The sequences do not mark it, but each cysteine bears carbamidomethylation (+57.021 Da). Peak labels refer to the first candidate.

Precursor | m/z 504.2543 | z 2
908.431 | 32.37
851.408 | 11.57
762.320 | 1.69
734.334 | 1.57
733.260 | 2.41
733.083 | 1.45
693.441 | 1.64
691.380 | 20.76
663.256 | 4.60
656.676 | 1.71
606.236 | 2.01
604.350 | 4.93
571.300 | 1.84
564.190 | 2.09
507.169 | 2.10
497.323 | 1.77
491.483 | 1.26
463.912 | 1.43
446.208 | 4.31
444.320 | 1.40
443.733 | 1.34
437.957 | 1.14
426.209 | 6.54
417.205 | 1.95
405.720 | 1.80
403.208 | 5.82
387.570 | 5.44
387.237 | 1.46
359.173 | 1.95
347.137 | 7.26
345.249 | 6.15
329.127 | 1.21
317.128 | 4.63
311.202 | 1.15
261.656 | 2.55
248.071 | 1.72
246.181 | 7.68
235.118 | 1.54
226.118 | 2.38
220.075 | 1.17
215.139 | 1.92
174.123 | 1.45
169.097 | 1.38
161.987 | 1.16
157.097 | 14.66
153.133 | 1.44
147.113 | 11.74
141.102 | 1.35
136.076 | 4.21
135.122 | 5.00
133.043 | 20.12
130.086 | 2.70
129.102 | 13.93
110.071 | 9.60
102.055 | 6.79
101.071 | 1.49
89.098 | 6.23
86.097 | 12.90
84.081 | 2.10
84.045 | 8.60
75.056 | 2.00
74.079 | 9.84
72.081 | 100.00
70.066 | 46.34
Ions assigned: {"y(1)": 147.11, "y(2)": 246.18, "y(3)": 345.25, "y(4)": 444.32, "y(5)": 604.35, "y(6)": 691.38, "y(7)": 851.41, "y(7)^2": 426.21, "y(8)": 908.43, "b(2)": 157.10, "b(3)": 317.13, "b(5)": 564.19, "b(6)": 663.26, "b(7)": 762.32, "y(1)-17": 130.09, "y(7)-18^2": 417.21, "y(8)-17^2": 446.21, "a(2)": 129.10, "a(7)": 734.33, "CS-28 internal": 220.08, "CS internal": 248.07, "SCV-18 internal": 329.13, "SCV internal": 347.14, "CVV internal": 359.17, "CSCV internal": 507.17, "V immonium": 72.08, "K-17 immonium": 84.08, "C(cam) immonium": 133.04}
Sequence: VGCSCVVVK
Probability: 99%
Modified residues: only the fixed ones
Elemental formula: C41H74N12O13S2
Calculated mass: 1006.4940 Da
Mass error: +0.1 ppm
Explained intensity: 64%
Taxon: Homo sapiens
Order not shown by the fragments: none

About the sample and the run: The sample was obtained from Homo sapiens. The sample: strain: HCA2-hTert; material: primary fibroblasts; genotype: ATG7 knockout; treatment: heavy SILAC labeling (13C6 Arg, 13C6 Lys); time: 6 days of labeling; medium: SILAC MEM with 15% dialyzed FBS; setting: confluent quiescent culture. These are HCD spectra.